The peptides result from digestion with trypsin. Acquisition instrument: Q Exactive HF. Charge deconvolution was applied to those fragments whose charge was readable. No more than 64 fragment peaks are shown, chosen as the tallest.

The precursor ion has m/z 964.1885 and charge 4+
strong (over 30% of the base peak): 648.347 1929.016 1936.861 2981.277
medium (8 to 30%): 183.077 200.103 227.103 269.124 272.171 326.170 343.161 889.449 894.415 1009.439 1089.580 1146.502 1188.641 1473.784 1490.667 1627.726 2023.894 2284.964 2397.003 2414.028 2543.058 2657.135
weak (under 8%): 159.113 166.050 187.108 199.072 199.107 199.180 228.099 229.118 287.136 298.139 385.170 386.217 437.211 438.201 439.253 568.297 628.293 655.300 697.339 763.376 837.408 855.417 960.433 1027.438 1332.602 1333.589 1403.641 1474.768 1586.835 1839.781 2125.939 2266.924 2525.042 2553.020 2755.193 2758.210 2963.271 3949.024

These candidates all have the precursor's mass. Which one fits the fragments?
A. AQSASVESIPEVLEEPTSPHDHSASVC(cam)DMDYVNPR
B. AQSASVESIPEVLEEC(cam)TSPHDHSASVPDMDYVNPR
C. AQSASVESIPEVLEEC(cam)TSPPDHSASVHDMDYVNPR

Option C.

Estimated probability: 99%
Fragment assignments: {"y(2) +PR": 272.171, "y(3) +N": 386.217, "y(5) +YV": 648.347, "y(6) +D": 763.376, "y(7) +M": 894.415, "y(8) +D": 1009.439, "y(9) +H": 1146.502, "y(11) +SV": 1332.602, "y(12) +A": 1403.641, "y(13) +S": 1490.667, "y(14) +H": 1627.726, "y(17) +PPD": 1936.861, "y(18) +S": 2023.894, "y(20) +C(cam)T": 2284.964, "y(21) +E": 2414.028, "y(22) +E": 2543.058, "y(24) +VL": 2755.193, "y(26) +PE": 2981.277, "b(2) +AQ": 200.103, "b(3) +S": 287.136, "y(17)-NH3(2+)": 960.433, "y(21)-NH3": 2397.003, "y(22)-H2O": 2525.042, "y(26)-H2O": 2963.271, "b(2)-NH3": 183.077, "b(3)-H2O": 269.124, "b(7)-H2O": 655.300, "b(9)-H2O": 855.417, "internal-SV-CO": 159.113, "internal-SV": 187.108, "internal-PE-CO": 199.107, "internal-PE": 227.103, "internal-VE": 229.118, "internal-PEV": 326.170, "internal-IPEV": 439.253, "internal-PEVLE": 568.297, "internal-PEVLEE": 697.339}